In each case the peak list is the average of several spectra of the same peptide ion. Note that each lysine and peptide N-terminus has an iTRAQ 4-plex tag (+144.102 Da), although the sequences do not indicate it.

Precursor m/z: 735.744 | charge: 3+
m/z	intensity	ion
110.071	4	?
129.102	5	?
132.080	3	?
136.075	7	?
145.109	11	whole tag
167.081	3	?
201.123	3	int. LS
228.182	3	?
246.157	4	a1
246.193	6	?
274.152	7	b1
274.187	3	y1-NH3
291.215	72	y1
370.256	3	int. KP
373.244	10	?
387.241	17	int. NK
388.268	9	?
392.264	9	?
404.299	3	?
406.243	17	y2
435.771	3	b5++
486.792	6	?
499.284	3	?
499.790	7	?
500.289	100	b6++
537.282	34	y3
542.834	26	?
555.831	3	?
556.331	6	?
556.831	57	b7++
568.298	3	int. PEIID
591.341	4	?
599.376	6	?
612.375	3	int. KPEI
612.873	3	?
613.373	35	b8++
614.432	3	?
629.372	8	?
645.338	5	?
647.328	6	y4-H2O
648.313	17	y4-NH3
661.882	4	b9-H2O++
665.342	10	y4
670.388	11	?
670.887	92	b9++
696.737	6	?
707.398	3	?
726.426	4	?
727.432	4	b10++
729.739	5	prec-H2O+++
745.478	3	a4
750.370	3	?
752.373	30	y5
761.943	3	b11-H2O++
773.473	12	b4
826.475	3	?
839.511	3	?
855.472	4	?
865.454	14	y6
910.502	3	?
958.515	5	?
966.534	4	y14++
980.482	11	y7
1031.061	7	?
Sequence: EINKPEIIDLSQMDK, 99%
Elemental formula: C88[13C]9H165N22[15N]3O30S
Share of listed intensity explained: 75%
Cleavages seen: 12 of 14
Order taken from the database: I2-K4

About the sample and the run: The biological material was derived from Plasmodium falciparum. The technique used to fragment the peptides was HCD.